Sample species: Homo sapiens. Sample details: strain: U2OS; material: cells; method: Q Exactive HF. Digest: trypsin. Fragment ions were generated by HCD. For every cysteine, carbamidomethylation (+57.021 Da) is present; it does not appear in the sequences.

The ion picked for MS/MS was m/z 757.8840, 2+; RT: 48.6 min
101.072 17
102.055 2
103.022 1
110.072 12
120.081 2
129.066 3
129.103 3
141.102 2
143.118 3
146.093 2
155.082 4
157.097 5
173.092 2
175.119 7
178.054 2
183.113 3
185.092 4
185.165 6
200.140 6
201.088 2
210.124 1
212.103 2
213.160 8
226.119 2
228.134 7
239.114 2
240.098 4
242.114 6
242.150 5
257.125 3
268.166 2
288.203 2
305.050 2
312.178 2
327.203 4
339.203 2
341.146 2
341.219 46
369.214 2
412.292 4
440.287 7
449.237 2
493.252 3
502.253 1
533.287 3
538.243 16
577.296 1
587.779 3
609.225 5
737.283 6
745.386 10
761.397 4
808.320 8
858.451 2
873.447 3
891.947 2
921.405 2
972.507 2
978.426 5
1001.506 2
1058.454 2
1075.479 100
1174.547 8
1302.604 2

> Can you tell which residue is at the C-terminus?
That is arginine (R).

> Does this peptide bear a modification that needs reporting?
Modifications to report: none.

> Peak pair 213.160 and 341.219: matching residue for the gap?
The interval measures 128.059 and matches glutamine (Q), residue mass 128.059.

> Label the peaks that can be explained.
y(1) 175.119; y(5) 609.225; y(6) 737.283; y(7) 808.320; y(8) 921.405; y(9) 978.426; y(10) 1075.479; y(10)++ 538.243; y(11) 1174.547; y(11)++ 587.779; y(12) 1302.604; b(2) 213.160; b(3) 341.219; b(4) 440.287; y(10)-NH3 1058.454; a(2) 185.165; a(4) 412.292; internal PG 155.082; internal QV-CO 200.140; internal QV 228.134; internal LQ 242.150; internal AQG 257.125; internal PGL 268.166; internal PGLA 339.203; imm. Q 101.072

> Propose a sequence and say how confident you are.
  VLQVPGLAQGGCCR (confidence 99%)